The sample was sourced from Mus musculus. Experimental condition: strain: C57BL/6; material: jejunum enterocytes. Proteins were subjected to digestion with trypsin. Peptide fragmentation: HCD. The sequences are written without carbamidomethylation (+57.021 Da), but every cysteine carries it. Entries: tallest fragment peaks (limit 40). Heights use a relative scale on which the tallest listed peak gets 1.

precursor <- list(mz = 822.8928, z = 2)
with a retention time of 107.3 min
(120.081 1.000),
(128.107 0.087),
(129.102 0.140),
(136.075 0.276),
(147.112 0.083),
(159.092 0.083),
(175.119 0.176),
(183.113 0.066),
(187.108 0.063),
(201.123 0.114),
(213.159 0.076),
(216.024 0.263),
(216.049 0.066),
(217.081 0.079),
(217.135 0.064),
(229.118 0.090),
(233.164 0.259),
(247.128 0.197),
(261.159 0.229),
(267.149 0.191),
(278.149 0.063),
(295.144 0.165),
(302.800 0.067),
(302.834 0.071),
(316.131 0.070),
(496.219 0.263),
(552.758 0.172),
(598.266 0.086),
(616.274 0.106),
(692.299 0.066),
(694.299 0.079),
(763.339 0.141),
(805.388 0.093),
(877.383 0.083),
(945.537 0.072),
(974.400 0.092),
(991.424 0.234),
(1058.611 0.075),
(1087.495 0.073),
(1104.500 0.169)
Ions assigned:
y2 +LD: 247.128
b2 +[Acetyl]-LC: 316.131
b5 +ATQ: 616.274
b6 +F: 763.339
b7 +N: 877.383
b8 +N: 991.424
b9 +I: 1104.500
y2-H2O: 229.118
b5-H2O: 598.266
b8-NH3: 974.400
a1: 128.107
int IF-CO: 233.164
int IF: 261.159
int FF-CO: 267.149
int FF: 295.144
imm F: 120.081
Potential peptides:
#1 [Acetyl]-LCATQFNNIFFLD, 70%